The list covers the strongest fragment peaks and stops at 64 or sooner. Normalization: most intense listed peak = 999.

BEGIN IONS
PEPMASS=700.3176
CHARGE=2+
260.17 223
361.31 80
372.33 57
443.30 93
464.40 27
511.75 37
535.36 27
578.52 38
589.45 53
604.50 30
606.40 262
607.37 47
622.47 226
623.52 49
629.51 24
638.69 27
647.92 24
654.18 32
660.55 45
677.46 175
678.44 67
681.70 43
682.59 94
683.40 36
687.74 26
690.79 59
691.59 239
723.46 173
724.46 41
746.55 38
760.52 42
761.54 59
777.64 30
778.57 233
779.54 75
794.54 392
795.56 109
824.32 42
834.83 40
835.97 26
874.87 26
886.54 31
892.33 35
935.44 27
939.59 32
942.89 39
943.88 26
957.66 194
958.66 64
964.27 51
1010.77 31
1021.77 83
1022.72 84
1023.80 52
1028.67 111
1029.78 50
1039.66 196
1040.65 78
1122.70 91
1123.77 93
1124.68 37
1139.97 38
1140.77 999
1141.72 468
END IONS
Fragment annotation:
* 260.17 = y3
* 361.31 = y4
* 622.47 = y6
* 723.46 = y7
* 794.54 = y8
* 957.66 = y9
* 1028.67 = y10
* 372.33 = b3
* 443.30 = b4
* 606.40 = b5
* 677.46 = b6
* 778.57 = b7
* 1039.66 = b9
* 1140.77 = b10
* 604.50 = y6-18
* 939.59 = y9-18
* 589.45 = b5-17
* 760.52 = b7-18
* 761.54 = b7-17
* 1122.70 = b10-18
* 578.52 = a5
* 691.59 = precursor-18^2
* 607.37 = b5 M+1
* 623.52 = y6 M+1
* 678.44 = b6 M+1
* 724.46 = y7 M+1
* 779.54 = b7 M+1
* 795.56 = y8 M+1
* 958.66 = y9 M+1
* 1029.78 = y10 M+1
* 1040.65 = b9 M+1
* 1141.72 = b10 M+1
Rank 1: NAWAYATNFTPGS 99%
Molecular formula: C64H86N16O20
Monoisotopic mass: 1398.6204 Da
Cleavages seen: 7 of 12
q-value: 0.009
Measured neutral mass: 1398.621 Da
Order not shown by the fragments: N1-W3, N8-F9, P11-S13

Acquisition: Sample origin: Selaginella moellendorffii. Experimental condition: run type: fraction series; material: green tissue; extract: native protein extract, size exclusion chromatography; fraction: SEC fraction 04. Protease: trypsin. The peptides were measured on Orbitrap Fusion Lumos. Expect fragment mass errors of up to 0.5 m/z.